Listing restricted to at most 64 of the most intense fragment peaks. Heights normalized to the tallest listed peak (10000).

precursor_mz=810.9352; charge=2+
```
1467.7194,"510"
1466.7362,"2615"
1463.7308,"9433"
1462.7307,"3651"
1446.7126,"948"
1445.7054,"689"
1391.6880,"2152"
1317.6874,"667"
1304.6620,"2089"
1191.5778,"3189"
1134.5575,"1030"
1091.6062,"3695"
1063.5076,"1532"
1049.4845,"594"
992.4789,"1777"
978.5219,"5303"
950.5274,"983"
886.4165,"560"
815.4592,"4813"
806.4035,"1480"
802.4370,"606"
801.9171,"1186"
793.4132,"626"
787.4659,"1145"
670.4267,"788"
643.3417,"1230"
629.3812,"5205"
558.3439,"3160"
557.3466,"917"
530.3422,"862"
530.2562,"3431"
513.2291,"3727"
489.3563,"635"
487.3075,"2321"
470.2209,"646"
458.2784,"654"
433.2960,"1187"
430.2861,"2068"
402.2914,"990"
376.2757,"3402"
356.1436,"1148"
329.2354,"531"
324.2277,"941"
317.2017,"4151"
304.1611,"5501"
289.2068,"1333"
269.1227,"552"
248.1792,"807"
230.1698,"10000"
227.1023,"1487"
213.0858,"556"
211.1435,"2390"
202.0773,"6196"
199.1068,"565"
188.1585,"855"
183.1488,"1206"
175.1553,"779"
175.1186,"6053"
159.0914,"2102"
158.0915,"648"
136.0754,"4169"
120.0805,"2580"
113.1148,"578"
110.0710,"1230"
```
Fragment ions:
m/z 230.1698: whole tag
m/z 175.1186: y1
m/z 304.1611: y2
m/z 978.5219: b7
m/z 629.3812: b5
m/z 815.4592: b6
m/z 136.0754: imm. Y
m/z 317.2017: b1
m/z 513.2291: y4-NH3
m/z 1091.6062: b8
m/z 530.2562: y4
m/z 1191.5778: y10
m/z 558.3439: b4
m/z 211.1435: int(LP)
m/z 487.3075: b3
m/z 159.0914: imm. W
m/z 1304.6620: y11
m/z 430.2861: b2
m/z 992.4789: y7
m/z 227.1023: int(PE)
m/z 806.4035: y6
m/z 289.2068: a1
m/z 643.3417: y5
m/z 183.1488: int(LP-CO)
m/z 356.1436: int(PEE)
m/z 787.4659: a6
m/z 1134.5575: y9
m/z 402.2914: a2
m/z 950.5274: a7
m/z 158.0915: y1-NH3
m/z 199.1068: int(PE-CO)
Likeliest peptide: [TMT6plex]-SLGAAWYLPEER
Confidence: very high, 99%
Formula: C72[13C]4H114N17[15N]O21; Calculated mass: 1619.8510 Da; Precursor error: +3.0 ppm; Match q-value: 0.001; Precursor neutral mass: 1619.856 Da; Order not fixed by the main ion series: P9-E10

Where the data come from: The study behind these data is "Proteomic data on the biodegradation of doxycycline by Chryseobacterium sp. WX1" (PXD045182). The sample derives from Chryseobacterium sp. P567. Recorded for this sample: strain: WX1; material: cells; time: 24 h; medium: doxycycline degradation medium. The proteins underwent trypsin digestion. The measurements used Orbitrap Exploris 480 as the mass spectrometer and HCD for fragmentation.